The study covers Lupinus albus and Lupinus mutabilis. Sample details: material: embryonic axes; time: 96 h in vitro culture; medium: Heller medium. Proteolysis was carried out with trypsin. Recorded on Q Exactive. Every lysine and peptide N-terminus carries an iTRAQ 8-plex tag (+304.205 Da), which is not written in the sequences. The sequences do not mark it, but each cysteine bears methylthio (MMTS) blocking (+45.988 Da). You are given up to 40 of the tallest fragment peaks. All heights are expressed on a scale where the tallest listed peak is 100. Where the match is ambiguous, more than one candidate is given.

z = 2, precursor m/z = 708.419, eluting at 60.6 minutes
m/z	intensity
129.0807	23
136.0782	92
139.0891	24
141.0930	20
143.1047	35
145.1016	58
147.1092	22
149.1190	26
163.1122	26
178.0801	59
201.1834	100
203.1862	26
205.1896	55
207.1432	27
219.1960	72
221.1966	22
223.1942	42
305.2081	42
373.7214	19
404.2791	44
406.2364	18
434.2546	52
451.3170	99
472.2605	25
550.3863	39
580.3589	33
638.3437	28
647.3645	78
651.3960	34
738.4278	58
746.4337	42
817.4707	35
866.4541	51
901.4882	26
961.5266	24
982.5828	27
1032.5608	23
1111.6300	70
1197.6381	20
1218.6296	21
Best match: EGFIDVK [secure, 99%]
Mods: only the fixed ones | Formula: C51[13C]14H106N14[15N]2O18 | Explained intensity: 18% | Bonds covered: 4 of 6
Peak assignments:
ion	m/z
b1	434.25
y1	451.32
y2	550.39
b3	638.34
b5	866.45
y6	982.58